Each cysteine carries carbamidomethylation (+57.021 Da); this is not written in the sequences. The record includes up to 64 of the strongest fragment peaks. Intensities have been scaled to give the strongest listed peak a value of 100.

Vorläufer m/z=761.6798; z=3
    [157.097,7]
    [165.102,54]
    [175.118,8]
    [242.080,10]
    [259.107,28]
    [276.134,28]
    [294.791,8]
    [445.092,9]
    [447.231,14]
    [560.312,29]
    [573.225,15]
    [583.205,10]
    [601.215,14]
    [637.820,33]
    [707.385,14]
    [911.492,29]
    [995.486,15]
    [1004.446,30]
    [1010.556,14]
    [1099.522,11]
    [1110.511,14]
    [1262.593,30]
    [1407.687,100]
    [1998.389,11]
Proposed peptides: {"FQSDSSSHPTVDSNSFLGQSR": 0.90}
Mods: none | Calculated monoisotopic mass: 2282.0200 Da | Precursor mass error: -1.0 ppm | Residues the ladder does not order: F1-Q2, S3-H8, P9-V11, S13-S15, G18-S20
Assignments: y1 175.118, y4 447.231, y5 560.312, y6 707.385, y9 995.486, y10 1110.511, y13 1407.687, y19²⁺ 1004.446, b2 276.134, b2-NH3 259.107

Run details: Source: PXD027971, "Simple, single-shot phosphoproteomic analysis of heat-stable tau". Species in the dataset: Macaca mulatta and Rattus norvegicus. Heat-stable (boiled, high salt, beta-mercaptoethanol) brain lysate; DTT or TCEP reduction, iodoacetamide alkylation, trypsin digestion, C18 desalting; total or TiO2-enriched phosphopeptides; nanoAcquity C18 140 min gradient, Q Exactive Plus, top-20 DDA HCD. Sample details: material: dorsolateral prefrontal cortex; time: 7 years of age; age group: young; extract: heat-stable fraction, total lysate (unenriched). The peptides come from proteins digested with trypsin.